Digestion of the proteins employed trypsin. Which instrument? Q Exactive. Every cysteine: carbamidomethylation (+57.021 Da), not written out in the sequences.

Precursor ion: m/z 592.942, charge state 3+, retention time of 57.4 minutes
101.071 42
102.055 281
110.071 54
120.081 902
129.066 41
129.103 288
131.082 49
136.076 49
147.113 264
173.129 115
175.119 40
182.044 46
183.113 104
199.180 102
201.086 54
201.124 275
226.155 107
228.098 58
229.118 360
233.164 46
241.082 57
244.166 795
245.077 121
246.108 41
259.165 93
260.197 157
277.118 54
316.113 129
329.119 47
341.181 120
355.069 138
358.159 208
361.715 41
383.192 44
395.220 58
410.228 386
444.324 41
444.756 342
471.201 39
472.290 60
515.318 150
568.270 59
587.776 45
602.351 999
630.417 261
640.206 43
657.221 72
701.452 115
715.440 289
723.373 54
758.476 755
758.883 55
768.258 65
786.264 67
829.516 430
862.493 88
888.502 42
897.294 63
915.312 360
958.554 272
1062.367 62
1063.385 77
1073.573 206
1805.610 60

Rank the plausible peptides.
- EEHM(+15.99)DQEFISASLPK (confidence 0.99)

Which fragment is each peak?
101.071 imm(Q); 102.055 a1; 110.071 imm(H); 120.081 imm(F); 129.103 y1-H2O; 147.113 y1; 173.129 internal-IS-CO; 183.113 internal-IS-H2O; 201.124 internal-IS; 226.155 y2-H2O; 228.098 internal-SAS-H2O; 241.082 b2-H2O; 244.166 y2; 246.108 internal-SAS; 277.118 internal-EF; 515.318 y5; 602.351 y6; 640.206 b5-H2O; 715.440 y7; 768.258 b6-H2O; 786.264 b6; 862.493 y8; 897.294 b7-H2O; 915.312 b7; 1062.367 b8
Likely co-fragmented peptide: LDEAGASVAILK (2+, m/z 593.84): 229.118 b2; 260.197 y2; 358.159 b3; 630.417 y6; 701.452 y7; 758.476 y8; 829.516 y9; 958.554 y10